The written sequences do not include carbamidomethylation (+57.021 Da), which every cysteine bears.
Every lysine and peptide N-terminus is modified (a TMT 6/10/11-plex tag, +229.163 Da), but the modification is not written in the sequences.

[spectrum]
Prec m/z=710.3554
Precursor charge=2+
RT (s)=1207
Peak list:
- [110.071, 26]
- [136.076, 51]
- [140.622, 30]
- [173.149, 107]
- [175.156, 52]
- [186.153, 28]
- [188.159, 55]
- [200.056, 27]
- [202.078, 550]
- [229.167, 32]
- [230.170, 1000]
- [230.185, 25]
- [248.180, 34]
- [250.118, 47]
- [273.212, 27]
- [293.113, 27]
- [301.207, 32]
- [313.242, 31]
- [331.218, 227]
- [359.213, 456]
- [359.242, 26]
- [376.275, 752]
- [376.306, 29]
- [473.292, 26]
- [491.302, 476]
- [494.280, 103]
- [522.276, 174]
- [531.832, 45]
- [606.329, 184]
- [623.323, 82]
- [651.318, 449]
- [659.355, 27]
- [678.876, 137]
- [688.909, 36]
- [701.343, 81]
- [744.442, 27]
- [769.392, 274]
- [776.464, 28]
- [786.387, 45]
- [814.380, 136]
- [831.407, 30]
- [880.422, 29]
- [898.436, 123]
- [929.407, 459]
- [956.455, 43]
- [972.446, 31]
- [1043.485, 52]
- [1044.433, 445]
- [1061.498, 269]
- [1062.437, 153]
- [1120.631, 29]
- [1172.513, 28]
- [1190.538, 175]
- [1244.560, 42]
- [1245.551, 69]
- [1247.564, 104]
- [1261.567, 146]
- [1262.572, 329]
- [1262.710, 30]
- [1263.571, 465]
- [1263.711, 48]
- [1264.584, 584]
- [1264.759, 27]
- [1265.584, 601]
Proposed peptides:
#1 EYEYDDK (high, 99%)
Formula: C58[13C]8H96N10[15N]2O22; Share of listed intensity explained: 57%; Bond coverage: 6 of 6; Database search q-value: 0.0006; Residues whose order the peaks leave open: none
Annotation: 376.275 = y1+ +K, 491.302 = y2+ +D, 606.329 = y3+ +D, 769.392 = y4+ +Y, 898.436 = y5+ +E, 1061.498 = y6+ +Y, 359.213 = b1+ +E, 522.276 = b2+ +Y, 651.318 = b3+ +E, 814.380 = b4+ +Y, 929.407 = b5+ +D, 1044.433 = b6+ +D, 473.292 = y2-H2O+, 880.422 = y5-H2O+, 1043.485 = y6-H2O+, 331.218 = a1+, 494.280 = a2+, 623.323 = a3+, 786.387 = a4+, 701.343 = parent-H2O++, 293.113 = internal YE, 136.076 = imm Y, 230.170 = cleaved tag

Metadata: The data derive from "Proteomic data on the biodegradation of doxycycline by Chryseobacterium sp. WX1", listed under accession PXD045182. The sample derives from Chryseobacterium sp. P567. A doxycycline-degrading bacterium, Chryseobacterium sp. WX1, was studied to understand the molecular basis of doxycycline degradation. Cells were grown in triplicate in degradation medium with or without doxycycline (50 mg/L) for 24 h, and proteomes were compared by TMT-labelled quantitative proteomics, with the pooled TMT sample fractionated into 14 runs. Recorded for this sample: strain: WX1; material: cells; time: 24 h; medium: doxycycline degradation medium. Protein digestion was performed with trypsin. These are HCD spectra acquired on Orbitrap Exploris 480.